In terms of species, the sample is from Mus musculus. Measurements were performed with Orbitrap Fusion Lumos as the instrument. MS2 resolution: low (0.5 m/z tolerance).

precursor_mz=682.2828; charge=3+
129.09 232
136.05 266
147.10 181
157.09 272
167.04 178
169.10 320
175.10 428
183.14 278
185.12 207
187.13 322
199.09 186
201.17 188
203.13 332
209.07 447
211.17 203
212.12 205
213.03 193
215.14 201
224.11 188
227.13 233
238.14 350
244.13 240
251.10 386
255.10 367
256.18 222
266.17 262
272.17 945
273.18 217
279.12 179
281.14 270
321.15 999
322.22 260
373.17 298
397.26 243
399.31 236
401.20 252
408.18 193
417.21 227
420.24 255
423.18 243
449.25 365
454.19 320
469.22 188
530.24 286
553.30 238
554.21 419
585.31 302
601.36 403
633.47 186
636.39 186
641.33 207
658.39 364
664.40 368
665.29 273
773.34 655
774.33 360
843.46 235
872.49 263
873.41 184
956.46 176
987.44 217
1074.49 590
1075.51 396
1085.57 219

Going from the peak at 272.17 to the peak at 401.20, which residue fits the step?
The two peaks differ by 129.03; this matches glutamate (E), residue mass 129.04.

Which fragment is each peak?
157.09 = y_1-H2O | 175.10 = y_1 | 201.17 = y_3++ | 209.07 = b_2 | 238.14 = a_3 | 255.10 = y_2-NH3 | 266.17 = b_3 | 272.17 = y_2 | 397.26 = b_4 | 401.20 = y_3 | 454.19 = b_5 | 530.24 = y_4 | 641.33 = y_5-NH3 | 658.39 = y_5 | 773.34 = y_6 | 774.33 = y_6 13C | 872.49 = y_7 | 987.44 = y_8 | 1074.49 = y_9 | 1075.51 = y_9 13C

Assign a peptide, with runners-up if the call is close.
[Gln->pyro-Glu]-QPGMGPGS[Phospho]PVSDVDQEEPR - 0.95

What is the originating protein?
Phospholipid phosphatase-related protein type 3 (Plppr3, Q7TPB0), residues 634 to 652.

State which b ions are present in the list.
b2, b3, b4 and b5.

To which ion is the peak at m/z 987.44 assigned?
At m/z 987.44 the ion is y_8, which denotes the last 8 residues (DVDQEEPR), charge 1+.

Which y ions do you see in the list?
y1, y2, y3, y4, y5, y6, y7, y8 and y9.